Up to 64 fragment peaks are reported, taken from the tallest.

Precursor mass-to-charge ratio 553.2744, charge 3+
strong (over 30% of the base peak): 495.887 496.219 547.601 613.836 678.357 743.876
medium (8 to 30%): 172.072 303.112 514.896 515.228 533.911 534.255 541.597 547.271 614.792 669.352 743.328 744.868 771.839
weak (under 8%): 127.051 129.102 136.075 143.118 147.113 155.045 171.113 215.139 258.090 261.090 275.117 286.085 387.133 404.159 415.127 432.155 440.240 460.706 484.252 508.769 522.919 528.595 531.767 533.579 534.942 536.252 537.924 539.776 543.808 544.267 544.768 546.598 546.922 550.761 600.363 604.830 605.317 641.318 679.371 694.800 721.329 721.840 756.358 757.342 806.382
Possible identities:
- GNMEPIHFVRSQDK (0.90)
Modifications: none
Formula: C71H112N22O22S
Calculated monoisotopic mass: 1656.8042 Da
Precursor mass error: -1.7 ppm
Neutral mass: 1656.801 Da
Stretches of unproven order: G1-N2, P5-I6, F8-D13
Peak labels: 613.836 (y(10)++) | 547.601 (prec-NH3+++) | 743.876 (y(12)++) | 678.357 (y(11)++) | 172.072 (b(2)) | 547.271 (prec-H2O+++) | 669.352 (y(11)-H2O++) | 303.112 (b(3)) | 286.085 (b(3)-NH3) | 432.155 (b(4)) | 508.769 (y(8)++) | 415.127 (b(4)-NH3) | 155.045 (b(2)-NH3) | 261.090 (ME internal) | 756.358 (b(13)++) | 129.102 (y(1)-H2O) | 147.113 (y(1)) | 605.317 (y(10)-NH3++) | 604.830 (y(10)-H2O++) | 404.159 (a(4)) | 275.117 (a(3)) | 440.240 (y(7)++)

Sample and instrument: The sample: run type: standard. The method of fragmentation was HCD. These are synthetic peptides, not a digest.